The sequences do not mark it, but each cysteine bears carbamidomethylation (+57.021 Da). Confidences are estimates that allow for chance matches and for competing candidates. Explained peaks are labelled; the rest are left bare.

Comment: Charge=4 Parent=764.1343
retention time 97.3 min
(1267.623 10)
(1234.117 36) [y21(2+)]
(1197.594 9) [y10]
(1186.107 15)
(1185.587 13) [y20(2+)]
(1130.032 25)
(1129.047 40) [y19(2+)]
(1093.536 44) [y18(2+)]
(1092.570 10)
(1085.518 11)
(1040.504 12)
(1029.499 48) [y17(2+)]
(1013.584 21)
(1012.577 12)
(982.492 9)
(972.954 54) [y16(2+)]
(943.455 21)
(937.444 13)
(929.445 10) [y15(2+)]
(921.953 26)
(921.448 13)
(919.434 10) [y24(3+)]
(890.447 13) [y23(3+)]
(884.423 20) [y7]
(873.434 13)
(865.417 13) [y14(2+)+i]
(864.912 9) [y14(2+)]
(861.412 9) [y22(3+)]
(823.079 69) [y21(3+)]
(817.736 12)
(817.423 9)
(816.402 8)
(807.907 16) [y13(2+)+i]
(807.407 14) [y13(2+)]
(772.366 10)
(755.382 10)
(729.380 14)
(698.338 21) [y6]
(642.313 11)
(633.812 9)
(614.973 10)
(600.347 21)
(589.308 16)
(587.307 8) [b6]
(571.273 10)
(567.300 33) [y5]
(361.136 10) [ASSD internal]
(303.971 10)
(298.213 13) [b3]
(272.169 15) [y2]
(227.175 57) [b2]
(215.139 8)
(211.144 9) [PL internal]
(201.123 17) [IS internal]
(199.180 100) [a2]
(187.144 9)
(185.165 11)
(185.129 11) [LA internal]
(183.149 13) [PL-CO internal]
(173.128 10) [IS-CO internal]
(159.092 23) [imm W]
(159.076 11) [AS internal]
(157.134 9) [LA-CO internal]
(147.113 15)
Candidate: LLASSDPLAQISEDRPYAELWMGTHPR
Probability: 99%
Modifications: none | Calculated mass: 3052.5077 Da | Taxon: Bos taurus | Measured neutral mass: 3052.508 Da

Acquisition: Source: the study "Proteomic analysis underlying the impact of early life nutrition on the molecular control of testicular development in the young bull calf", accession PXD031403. Species sampled: Bos taurus. Conditions of this sample: material: testes parenchyma. Proteins were subjected to digestion with trypsin. Setup: Q Exactive, HCD.